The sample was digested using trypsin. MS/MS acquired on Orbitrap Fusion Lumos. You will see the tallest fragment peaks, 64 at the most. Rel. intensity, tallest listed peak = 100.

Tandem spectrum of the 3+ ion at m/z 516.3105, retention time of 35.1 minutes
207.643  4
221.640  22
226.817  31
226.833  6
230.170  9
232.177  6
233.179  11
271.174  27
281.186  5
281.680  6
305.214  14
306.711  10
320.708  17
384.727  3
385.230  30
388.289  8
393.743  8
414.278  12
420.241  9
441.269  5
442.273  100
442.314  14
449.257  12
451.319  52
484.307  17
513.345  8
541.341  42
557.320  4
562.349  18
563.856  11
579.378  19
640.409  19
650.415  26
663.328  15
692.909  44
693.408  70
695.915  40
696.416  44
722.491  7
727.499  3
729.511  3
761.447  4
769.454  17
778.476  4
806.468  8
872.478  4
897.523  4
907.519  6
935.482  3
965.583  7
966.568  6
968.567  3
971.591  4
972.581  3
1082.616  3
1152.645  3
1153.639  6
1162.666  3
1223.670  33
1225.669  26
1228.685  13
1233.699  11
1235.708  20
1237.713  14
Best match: [+304.2071]-HVVEQAQK[+304.2071]
Chance of being right: 99%
Formula: C56[13C]14H117N15[15N]4O19 | Explained intensity: 45% | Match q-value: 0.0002 | Observed mass: 1545.910 Da | Residues the ladder does not order: none
Ions assigned: 221.640: b1++, 271.174: b2++, 281.680: y2-NH3++, 305.214: tag ion, 320.708: b3++, 385.230: b4++, 414.278: a1, 442.273: b1, 449.257: b5++, 451.319: y1, 513.345: a2, 541.341: b2, 562.349: y2-NH3, 579.378: y2, 640.409: b3, 650.415: y3, 761.447: y4-NH3, 769.454: b4, 778.476: y4, 907.519: y5